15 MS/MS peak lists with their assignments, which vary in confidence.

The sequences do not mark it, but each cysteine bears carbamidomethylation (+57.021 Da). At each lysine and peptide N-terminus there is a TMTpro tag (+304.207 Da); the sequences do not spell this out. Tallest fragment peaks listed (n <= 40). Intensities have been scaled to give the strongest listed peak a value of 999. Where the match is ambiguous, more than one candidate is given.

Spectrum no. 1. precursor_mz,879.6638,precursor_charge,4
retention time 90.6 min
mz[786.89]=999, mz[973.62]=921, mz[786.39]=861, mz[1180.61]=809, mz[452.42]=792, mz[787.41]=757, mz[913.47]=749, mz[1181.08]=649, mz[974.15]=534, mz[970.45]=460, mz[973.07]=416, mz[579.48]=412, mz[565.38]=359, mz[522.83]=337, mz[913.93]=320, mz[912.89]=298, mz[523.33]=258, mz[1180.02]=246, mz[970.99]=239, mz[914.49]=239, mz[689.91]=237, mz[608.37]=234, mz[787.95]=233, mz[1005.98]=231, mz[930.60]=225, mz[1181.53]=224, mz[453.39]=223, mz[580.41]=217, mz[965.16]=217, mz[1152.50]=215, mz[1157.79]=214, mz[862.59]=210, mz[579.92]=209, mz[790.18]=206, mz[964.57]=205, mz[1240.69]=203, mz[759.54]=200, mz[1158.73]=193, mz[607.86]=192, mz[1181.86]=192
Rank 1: FPPLGGGGGIGYEANPGVPPATM(ox)SGSMMGSDMR
Reliability: leaning
Alternative assignments: FPPLGGGGGIGYEANPGVPPATMSGSMM(ox)GSDMR (doubtful); FPPLGGGGGIGYEANPGVPPATMSGSM(ox)MGSDMR (doubtful)
Localization is not certain.
Assigned peaks (best match):
- 452.42: b1
- 453.39: b1+i
- 565.38: y5
- 759.54: b4
- 786.39: y15(2+)
- 912.89: y18(2+)
- 930.60: b7
- 973.07: b18(2+)
- 1157.79: b10
- 1158.73: b10+i
- 1180.02: y23(2+)

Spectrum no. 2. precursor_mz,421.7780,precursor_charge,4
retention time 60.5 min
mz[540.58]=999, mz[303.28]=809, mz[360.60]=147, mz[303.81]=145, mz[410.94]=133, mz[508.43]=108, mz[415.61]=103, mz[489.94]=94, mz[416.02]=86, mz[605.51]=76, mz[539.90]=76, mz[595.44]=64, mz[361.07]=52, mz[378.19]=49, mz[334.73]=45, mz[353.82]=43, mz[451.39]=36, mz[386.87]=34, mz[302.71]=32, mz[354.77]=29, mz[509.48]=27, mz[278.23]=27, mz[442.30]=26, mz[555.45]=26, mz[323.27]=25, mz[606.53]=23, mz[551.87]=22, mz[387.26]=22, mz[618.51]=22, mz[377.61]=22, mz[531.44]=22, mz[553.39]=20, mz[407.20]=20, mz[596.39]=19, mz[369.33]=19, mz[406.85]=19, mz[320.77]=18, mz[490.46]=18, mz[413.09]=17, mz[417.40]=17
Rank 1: KAAVTPGK
Reliability: confident
Assigned peaks:
- 303.28: y3(2+)
- 353.82: y4(2+)
- 451.39: y1
- 489.94: b4(2+)
- 508.43: y2
- 509.48: y2+i
- 540.58: b5(2+)
- 605.51: y3
- 606.53: y3+i

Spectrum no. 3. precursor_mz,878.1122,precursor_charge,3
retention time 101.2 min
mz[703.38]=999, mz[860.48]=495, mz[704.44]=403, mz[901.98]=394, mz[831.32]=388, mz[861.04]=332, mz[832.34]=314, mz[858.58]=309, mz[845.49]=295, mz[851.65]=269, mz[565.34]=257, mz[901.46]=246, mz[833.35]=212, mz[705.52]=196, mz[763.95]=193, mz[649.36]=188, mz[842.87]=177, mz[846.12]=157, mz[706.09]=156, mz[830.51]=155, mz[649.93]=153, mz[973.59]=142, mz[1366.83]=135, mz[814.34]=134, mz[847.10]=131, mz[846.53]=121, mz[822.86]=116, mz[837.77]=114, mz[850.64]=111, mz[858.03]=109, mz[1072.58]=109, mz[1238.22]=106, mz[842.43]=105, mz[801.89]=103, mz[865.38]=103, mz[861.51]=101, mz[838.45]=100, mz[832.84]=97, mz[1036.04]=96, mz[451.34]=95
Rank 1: EMPPVDPNILDYIQPSTQDR
Reliability: fairly confident
Assigned peaks:
- 565.34: b2
- 703.38: y6
- 704.44: y6+i
- 706.09: b10(2+)
- 814.34: y7-17
- 830.51: y14(2+) or a5
- 831.32: y7
- 858.58: b5
- 901.46: b13(2+)
- 973.59: b6

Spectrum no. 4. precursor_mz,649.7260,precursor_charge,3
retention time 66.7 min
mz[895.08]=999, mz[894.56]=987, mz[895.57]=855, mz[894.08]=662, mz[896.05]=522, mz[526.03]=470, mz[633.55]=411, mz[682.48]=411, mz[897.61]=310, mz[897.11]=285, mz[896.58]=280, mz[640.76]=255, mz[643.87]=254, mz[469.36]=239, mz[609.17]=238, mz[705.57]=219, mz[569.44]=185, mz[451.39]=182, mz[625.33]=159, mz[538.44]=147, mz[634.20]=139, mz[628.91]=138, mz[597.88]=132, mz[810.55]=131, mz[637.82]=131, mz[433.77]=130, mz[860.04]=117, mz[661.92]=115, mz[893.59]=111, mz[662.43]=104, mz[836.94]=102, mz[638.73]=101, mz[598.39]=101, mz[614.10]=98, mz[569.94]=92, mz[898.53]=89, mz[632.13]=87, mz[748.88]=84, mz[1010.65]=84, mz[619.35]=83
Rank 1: KEALSGAGSSK
Reliability: confident
Assigned peaks:
- 433.77: b2(2+)
- 451.39: y1
- 469.36: b3(2+)
- 526.03: b4(2+)
- 538.44: y2
- 569.44: b5(2+)
- 633.55: b7(2+)
- 643.87: precursor-18(3+)
- 661.92: b8(2+)
- 682.48: y4
- 705.57: b9(2+)
- 810.55: y6
- 897.61: y7
- 898.53: y7+i
- 1010.65: y8

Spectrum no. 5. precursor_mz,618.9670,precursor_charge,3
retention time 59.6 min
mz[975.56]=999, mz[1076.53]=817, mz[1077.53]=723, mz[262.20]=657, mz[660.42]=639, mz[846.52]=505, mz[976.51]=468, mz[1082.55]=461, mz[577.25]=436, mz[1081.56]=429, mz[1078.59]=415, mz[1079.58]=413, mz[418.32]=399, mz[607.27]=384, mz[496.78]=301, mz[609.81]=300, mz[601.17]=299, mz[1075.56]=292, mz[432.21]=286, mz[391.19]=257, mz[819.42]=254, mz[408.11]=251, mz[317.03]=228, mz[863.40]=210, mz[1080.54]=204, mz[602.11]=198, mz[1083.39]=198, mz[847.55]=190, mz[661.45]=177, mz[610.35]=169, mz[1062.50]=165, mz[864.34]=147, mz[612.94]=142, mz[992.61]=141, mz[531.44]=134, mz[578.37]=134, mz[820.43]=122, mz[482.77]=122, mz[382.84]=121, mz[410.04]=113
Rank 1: VEQTETPEMMEAR
Reliability: fairly confident
Assigned peaks:
- 432.21: y7(2+)
- 482.77: y8(2+)
- 496.78: b6(2+)
- 609.81: b8(2+)
- 612.94: precursor-18(3+)
- 863.40: y7
- 864.34: y7+i
- 992.61: b6

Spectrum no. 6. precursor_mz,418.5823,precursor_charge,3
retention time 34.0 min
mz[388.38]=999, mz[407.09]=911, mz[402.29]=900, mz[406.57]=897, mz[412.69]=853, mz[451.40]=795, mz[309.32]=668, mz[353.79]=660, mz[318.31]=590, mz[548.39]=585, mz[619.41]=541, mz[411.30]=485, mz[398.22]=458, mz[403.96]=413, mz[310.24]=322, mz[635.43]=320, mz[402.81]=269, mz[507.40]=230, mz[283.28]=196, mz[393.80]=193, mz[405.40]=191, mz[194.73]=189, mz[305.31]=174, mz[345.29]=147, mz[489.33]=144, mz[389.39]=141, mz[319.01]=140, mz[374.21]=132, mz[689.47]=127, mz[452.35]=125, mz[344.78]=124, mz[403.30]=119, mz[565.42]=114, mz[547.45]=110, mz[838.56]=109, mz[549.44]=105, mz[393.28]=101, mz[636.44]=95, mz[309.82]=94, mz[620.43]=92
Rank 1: ESGGAPK
Reliability: fairly confident
Assigned peaks:
- 309.32: b4-18(2+)
- 318.31: b4(2+)
- 344.78: b5-18(2+)
- 353.79: b5(2+)
- 393.28: b6-18(2+)
- 402.29: b6(2+)
- 412.69: precursor-18(3+)
- 451.40: y1
- 452.35: y1+i
- 548.39: y2
- 549.44: y2+i
- 619.41: y3
- 620.43: y3+i
- 635.43: b4
- 636.44: b4+i

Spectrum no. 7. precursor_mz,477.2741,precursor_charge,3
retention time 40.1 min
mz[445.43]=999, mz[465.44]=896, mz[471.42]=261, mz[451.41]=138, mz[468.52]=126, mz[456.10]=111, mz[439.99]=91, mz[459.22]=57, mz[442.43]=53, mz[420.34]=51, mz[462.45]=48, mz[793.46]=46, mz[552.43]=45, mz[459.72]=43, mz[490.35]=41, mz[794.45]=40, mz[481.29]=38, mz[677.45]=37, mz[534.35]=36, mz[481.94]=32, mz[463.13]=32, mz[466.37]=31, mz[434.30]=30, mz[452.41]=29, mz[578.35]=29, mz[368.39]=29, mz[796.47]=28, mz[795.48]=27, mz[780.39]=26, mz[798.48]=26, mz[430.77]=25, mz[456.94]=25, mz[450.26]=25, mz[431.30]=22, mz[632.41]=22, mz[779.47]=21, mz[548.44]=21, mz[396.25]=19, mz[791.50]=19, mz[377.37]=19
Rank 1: SGEVNSTK
Reliability: fairly confident
Assigned peaks:
- 439.99: b6(2+)
- 451.41: y1
- 452.41: y1+i
- 471.42: precursor-18(3+)
- 552.43: y2
- 578.35: b3
- 677.45: b4
- 791.50: b5

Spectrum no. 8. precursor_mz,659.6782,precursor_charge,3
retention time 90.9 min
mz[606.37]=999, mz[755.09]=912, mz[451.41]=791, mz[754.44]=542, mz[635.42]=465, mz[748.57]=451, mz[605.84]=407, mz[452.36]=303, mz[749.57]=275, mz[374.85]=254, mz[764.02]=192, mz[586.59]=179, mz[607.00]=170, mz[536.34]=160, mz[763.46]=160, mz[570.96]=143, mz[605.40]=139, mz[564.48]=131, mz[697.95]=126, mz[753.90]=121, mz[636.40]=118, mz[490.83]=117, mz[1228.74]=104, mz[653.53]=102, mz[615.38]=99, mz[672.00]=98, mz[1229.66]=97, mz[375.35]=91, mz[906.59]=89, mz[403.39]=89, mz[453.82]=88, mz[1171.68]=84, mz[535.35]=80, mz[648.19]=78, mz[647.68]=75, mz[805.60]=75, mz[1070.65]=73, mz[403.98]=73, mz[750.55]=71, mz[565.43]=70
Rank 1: TLNMCFSALPSYIR
Reliability: fairly confident
Assigned peaks:
- 374.85: y6(2+)
- 451.41: y3
- 452.36: y3+i
- 453.82: y8(2+)
- 570.96: b7-18(2+)
- 605.40: a3
- 606.37: b8-18(2+)
- 615.38: b8(2+) or b3-18
- 635.42: y5
- 636.40: y5+i
- 672.00: b9(2+)
- 748.57: y6
- 749.57: y6+i
- 755.09: b11-18(2+)
- 764.02: b11(2+)
- 906.59: y8

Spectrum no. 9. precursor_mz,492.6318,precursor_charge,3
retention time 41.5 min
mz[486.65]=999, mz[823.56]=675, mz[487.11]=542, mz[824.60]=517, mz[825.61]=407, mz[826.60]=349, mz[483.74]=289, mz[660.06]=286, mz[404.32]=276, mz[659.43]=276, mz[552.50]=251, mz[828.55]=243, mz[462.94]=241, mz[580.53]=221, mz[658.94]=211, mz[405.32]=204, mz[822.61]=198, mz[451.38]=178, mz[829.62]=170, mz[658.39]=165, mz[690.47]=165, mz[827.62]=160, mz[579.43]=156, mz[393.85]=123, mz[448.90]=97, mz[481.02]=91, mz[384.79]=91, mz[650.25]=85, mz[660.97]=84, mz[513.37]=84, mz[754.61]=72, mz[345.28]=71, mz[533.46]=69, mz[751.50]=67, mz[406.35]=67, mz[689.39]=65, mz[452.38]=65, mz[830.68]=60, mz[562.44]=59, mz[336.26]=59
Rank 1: VAQSPHTK
Reliability: confident
Assigned peaks:
- 345.28: y3(2+)
- 393.85: y4(2+)
- 404.32: b1
- 451.38: y1
- 452.38: y1+i
- 462.94: b6(2+)
- 486.65: precursor-18(3+)
- 513.37: b7(2+)
- 552.50: y2
- 689.39: y3
- 690.47: b4

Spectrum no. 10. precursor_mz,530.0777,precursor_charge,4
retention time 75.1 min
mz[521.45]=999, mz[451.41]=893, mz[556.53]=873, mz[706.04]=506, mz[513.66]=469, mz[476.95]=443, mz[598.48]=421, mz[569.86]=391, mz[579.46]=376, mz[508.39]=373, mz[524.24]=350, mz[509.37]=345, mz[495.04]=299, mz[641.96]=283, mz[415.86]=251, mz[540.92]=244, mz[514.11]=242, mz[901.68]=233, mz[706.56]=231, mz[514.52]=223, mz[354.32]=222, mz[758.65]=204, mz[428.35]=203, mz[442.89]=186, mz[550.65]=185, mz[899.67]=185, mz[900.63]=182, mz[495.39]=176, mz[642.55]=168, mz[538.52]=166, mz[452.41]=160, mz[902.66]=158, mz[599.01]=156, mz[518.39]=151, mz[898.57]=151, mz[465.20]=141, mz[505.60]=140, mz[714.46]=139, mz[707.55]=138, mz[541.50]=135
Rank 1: FKPTLSQQQK
Reliability: confident
Assigned peaks:
- 354.32: y3(2+)
- 442.89: b2(2+)
- 451.41: y1
- 518.39: y6(2+)
- 579.46: y2
- 598.48: b5(2+)
- 641.96: b6(2+)
- 706.04: b7(2+)

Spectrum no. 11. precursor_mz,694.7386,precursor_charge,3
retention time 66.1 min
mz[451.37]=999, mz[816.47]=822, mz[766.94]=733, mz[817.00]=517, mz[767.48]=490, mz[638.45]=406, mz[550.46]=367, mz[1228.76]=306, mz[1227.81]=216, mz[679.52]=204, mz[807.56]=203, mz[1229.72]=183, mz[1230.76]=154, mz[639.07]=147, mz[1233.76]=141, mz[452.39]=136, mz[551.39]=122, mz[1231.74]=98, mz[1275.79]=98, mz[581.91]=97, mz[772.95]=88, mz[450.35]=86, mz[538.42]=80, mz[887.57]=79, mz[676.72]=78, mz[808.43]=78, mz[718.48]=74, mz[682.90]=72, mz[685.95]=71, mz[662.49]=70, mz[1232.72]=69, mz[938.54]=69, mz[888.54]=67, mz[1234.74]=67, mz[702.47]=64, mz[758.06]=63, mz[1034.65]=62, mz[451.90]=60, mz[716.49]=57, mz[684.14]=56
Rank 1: LAASASTQQLQEVK
Reliability: confident
Assigned peaks:
- 451.37: y1
- 550.46: y2
- 551.39: y2+i
- 581.91: b9(2+)
- 638.45: b10(2+)
- 662.49: y3-17
- 679.52: y3
- 682.90: y9(2+)
- 702.47: b11(2+)
- 758.06: b12-18(2+)
- 766.94: b12(2+)
- 807.56: y4
- 808.43: y4+i
- 816.47: b13(2+)
- 1034.65: b8
- 1275.79: b10

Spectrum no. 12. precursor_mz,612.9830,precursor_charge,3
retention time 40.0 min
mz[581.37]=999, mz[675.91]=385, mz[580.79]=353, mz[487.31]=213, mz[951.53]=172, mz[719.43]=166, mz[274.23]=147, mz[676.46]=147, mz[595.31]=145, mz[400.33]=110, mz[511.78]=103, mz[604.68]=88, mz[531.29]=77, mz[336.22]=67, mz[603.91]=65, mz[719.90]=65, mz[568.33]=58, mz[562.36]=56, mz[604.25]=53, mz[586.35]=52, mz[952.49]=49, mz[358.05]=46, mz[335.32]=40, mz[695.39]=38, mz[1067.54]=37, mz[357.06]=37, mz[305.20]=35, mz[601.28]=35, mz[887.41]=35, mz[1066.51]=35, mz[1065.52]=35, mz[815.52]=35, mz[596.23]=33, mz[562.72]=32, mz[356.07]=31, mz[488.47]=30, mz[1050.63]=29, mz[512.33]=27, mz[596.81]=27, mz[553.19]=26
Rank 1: GSGDSSQVTQVSPQR
Reliability: fairly confident
Assigned peaks:
- 400.33: y3
- 487.31: y4
- 488.47: y4+i
- 511.78: b8(2+)
- 562.36: b9(2+)
- 568.33: y5-18
- 586.35: y5
- 675.91: b11(2+)
- 719.43: b12(2+)
- 815.52: y7

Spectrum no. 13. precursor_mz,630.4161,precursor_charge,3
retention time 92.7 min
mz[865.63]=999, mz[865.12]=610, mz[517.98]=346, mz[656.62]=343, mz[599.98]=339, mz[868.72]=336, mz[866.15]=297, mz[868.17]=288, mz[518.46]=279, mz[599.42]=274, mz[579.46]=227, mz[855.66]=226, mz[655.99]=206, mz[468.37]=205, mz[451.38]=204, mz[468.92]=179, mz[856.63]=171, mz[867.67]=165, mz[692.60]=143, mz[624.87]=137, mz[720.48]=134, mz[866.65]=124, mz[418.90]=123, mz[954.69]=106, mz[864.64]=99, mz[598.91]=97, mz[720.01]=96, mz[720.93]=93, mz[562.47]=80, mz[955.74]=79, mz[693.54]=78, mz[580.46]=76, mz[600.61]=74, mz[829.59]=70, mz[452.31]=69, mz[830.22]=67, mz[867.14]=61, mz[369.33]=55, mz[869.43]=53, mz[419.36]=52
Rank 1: KVVVYLQK
Reliability: confident
Assigned peaks:
- 369.33: b1(2+)
- 418.90: b2(2+)
- 451.38: y1
- 452.31: y1+i
- 468.37: b3(2+)
- 517.98: b4(2+)
- 562.47: y2-17
- 579.46: y2
- 580.46: y2+i
- 599.42: b5(2+)
- 624.87: precursor-18(3+)
- 655.99: b6(2+)
- 692.60: y3
- 693.54: y3+i
- 720.01: b7(2+)
- 855.66: y4
- 954.69: y5
- 955.74: y5+i

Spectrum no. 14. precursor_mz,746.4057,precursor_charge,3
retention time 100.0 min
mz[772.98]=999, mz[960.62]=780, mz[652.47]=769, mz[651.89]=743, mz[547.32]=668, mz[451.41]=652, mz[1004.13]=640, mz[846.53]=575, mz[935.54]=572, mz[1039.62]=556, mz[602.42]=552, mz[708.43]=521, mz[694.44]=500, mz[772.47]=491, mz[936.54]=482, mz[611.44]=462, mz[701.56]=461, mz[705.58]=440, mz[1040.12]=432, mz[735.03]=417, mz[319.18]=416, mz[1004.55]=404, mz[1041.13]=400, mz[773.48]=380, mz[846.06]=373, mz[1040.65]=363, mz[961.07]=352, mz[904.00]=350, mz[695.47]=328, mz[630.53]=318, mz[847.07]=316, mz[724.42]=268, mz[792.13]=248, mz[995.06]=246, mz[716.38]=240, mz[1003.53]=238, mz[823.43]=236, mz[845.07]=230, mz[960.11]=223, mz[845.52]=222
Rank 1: LLVAGSEDGGVQLFDISGR
Reliability: fairly confident
Assigned peaks:
- 319.18: y3
- 547.32: y5
- 602.42: b10(2+) or a3
- 630.53: b3
- 651.89: b11(2+)
- 694.44: y6
- 701.56: b4
- 716.38: b12(2+)
- 772.47: b13(2+)
- 845.07: y17-18(2+)
- 845.52: b6
- 846.06: b14(2+)
- 935.54: y8
- 960.11: b16(2+)
- 1003.53: b17(2+)

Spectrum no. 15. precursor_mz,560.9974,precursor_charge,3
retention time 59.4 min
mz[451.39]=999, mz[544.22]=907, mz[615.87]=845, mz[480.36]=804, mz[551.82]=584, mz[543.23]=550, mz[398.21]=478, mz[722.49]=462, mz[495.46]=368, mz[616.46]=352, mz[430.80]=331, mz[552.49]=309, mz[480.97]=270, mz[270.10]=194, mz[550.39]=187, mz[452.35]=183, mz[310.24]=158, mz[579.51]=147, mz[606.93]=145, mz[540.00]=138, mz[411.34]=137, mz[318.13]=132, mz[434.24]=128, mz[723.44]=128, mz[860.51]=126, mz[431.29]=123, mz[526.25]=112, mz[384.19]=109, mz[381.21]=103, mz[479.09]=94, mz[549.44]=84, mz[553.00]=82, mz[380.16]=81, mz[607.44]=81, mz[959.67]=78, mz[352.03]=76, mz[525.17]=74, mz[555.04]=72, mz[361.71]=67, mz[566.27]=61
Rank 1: EGQAVAVPSSK
Reliability: confident
Assigned peaks:
- 361.71: y4(2+)
- 411.34: y5(2+)
- 430.80: b6(2+)
- 434.24: b1
- 451.39: y1
- 452.35: y1+i
- 480.36: b7(2+)
- 555.04: precursor-18(3+)
- 606.93: b10-18(2+)
- 615.87: b10(2+)
- 722.49: y4
- 723.44: y4+i
- 860.51: b6
- 959.67: b7

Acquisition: The sample under study is from Homo sapiens. OOPS (AGPC phase partition) interfaces and inputs solubilised in RapiGest, reduced, alkylated, trypsin digested, TMTpro labelled, high-pH reverse-phase fractionated; nano-LC C18 on Orbitrap Eclipse, DDA with TMT MS2/MS3. Cleavage enzyme: trypsin. Fragmentation was done with CID. Fragments were measured at unit resolution, so match them within 0.5 m/z.